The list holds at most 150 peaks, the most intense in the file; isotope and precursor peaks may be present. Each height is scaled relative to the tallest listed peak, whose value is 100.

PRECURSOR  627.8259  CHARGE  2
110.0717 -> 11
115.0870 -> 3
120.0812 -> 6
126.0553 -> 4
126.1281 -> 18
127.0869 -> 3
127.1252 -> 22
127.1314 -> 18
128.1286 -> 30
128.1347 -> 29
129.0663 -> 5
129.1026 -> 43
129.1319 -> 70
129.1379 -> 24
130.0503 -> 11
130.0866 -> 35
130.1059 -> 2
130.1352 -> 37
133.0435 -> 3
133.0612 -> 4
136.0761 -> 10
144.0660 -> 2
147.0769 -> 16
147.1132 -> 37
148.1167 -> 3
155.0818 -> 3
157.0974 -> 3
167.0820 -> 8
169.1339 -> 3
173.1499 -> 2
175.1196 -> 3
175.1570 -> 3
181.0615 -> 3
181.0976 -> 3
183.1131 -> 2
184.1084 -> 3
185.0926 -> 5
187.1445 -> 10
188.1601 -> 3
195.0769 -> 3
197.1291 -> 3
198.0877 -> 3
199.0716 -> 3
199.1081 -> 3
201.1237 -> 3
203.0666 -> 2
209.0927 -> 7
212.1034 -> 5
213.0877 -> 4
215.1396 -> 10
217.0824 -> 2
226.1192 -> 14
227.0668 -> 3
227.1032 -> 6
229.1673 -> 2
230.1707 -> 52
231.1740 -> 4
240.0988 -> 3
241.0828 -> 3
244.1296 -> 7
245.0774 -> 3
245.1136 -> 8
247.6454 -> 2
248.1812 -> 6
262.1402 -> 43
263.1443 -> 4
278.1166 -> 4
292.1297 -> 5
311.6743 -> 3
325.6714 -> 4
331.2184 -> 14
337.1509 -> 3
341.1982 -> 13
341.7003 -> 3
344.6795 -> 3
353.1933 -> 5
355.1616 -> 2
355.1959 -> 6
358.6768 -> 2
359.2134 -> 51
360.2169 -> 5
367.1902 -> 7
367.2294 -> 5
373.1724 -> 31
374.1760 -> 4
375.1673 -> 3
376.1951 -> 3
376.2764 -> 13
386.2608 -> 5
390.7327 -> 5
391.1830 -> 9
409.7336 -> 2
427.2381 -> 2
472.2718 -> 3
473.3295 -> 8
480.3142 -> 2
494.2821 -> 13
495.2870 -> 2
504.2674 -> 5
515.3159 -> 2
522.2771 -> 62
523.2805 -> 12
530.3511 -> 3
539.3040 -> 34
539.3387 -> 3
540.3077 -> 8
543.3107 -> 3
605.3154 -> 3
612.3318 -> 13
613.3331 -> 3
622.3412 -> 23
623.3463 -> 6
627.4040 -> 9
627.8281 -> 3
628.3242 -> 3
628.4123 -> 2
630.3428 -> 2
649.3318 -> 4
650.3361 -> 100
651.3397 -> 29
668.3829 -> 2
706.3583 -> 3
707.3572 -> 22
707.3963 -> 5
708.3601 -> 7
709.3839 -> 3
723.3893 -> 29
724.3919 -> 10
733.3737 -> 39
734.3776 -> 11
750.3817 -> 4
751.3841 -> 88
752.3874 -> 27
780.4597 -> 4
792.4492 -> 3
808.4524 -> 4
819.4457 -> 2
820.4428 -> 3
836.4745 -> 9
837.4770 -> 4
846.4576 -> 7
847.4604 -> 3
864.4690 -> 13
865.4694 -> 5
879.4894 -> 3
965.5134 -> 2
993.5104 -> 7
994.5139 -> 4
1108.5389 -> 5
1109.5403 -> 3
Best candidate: [TMT6plex]-Q[Deamidated]YTQLESR
How sure: 0.75
Other possibilities: [TMT6plex]-QYTQ[Deamidated]LESR - 0.10
Positional isomers that this scan does not fully resolve.
From protein: Centriolin (Cntrl, A2AL36)
Protein positions: 571-578
Organism: Mus musculus
Observed mass: 1253.637 Da
Peak labels under the best match:
  126.1281 reporter ion
  127.1252 reporter ion
  127.1314 reporter ion
  128.1286 reporter ion
  128.1347 reporter ion
  129.1319 reporter ion
  129.1379 reporter ion
  130.1352 reporter ion
  136.0761 immonium Y
  175.1196 y(1)
  230.1707 intact tag
  231.1740 intact tag isotope
  244.1296 y(4)-NH3^2
  331.2184 a(1)
  359.2134 b(1)
  360.2169 b(1) isotope
  494.2821 a(2)
  495.2870 a(2) isotope
  522.2771 b(2)
  523.2805 b(2) isotope
  605.3154 b(3)-H2O
  627.8281 precursor^2
  628.3242 precursor^2 isotope
  723.3893 a(4)
  724.3919 a(4) isotope
  751.3841 b(4)
  752.3874 b(4) isotope
  836.4745 a(5)
  837.4770 a(5) isotope
  846.4576 b(5)-H2O
  847.4604 b(5)-H2O isotope
  864.4690 b(5)
  865.4694 b(5) isotope
  965.5134 a(6)
  993.5104 b(6)
  994.5139 b(6) isotope

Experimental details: The origin of the sample is Mus musculus. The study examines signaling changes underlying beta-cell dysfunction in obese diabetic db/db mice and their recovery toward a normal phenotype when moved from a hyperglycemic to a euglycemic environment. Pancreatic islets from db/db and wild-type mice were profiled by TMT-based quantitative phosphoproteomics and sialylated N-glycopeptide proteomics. Sample conditions: strain: C57BL/6J; material: pancreatic islets.